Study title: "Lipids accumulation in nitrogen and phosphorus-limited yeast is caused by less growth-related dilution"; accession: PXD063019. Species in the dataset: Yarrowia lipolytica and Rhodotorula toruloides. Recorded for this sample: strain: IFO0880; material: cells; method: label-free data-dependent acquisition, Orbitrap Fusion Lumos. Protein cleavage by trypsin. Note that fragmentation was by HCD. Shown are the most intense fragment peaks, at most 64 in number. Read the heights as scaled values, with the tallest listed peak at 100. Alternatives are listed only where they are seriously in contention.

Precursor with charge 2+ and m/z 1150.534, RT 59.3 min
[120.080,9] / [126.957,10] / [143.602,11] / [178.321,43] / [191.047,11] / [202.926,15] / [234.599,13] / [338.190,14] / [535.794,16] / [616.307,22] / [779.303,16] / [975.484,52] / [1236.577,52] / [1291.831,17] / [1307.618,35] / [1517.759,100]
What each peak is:
y5	616.307
y8 +PYV	975.484
y11 +SSS	1236.577
y12 +A	1307.618
y14 +PL	1517.759
imm(F)	120.080
Proposed sequence: SAFSSTSDPLASSSPYVTDQPR
Estimated confidence: toss-up, 60%
Precursor neutral mass: 2299.053 Da